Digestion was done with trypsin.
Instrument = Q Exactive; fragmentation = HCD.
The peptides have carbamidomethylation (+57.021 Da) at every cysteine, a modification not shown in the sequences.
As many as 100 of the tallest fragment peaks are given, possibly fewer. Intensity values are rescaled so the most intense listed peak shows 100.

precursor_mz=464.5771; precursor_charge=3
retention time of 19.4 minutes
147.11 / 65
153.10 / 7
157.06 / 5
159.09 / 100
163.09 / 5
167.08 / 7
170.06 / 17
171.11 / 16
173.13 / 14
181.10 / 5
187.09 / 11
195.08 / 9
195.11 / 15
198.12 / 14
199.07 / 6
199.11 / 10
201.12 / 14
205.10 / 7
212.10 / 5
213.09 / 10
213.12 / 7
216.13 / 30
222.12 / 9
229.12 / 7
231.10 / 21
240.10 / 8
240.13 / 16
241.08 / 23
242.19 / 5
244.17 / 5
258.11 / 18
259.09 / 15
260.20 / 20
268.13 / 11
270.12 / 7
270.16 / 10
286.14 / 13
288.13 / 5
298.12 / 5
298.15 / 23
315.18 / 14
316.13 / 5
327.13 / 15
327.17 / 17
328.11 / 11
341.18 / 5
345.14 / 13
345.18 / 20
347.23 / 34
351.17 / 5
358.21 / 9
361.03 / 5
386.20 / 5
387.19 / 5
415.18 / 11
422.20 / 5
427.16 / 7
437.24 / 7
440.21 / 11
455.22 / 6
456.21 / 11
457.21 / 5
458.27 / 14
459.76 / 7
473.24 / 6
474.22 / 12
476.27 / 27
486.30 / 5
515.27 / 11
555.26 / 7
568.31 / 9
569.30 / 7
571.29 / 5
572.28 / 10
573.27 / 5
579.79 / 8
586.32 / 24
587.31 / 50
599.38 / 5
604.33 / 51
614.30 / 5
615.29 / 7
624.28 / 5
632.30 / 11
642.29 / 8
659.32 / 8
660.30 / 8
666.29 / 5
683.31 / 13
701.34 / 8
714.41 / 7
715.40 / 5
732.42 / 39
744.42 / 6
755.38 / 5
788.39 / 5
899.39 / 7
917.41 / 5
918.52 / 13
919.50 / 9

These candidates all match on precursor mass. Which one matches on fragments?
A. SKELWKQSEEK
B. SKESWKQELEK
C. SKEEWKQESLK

Option: C; peptide: SKEEWKQESLK. b and y ions matched: 3 for A, 3 for B and 12 for C.

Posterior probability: 0.99
Interpreted peaks: 147.11 [y1], 260.20 [y2], 347.23 [y3], 476.27 [y4], 604.33 [y5], 732.42 [y6], 459.76 [y7++], 216.13 [b2], 345.18 [b3], 474.22 [b4], 660.30 [b5], 788.39 [b6], 242.19 [y2-H2O], 586.32 [y5-H2O], 587.31 [y5-NH3], 714.41 [y6-H2O], 715.40 [y6-NH3], 358.21 [y6-NH3++], 515.27 [y8-H2O++], 579.79 [y9-H2O++], 198.12 [b2-H2O], 199.11 [b2-NH3], 327.17 [b3-H2O], 456.21 [b4-H2O], 642.29 [b5-H2O], 614.30 [b10-H2O++], 632.30 [a5], 173.13 [int. SL-CO], 201.12 [int. SL], 231.10 [int. EE-CO], 240.10 [int. QE-H2O], 241.08 [int. EE-H2O], 258.11 [int. QE], 259.09 [int. EE], 288.13 [int. EW-CO], 298.12 [int. EW-H2O], 315.18 [int. WK], 316.13 [int. EW], 327.13 [int. QES-H2O], 345.14 [int. QES], 386.20 [int. KQE], 387.19 [int. KEE], 473.24 [int. KQES], 572.28 [int. EWKQ], 159.09 [imm(W)]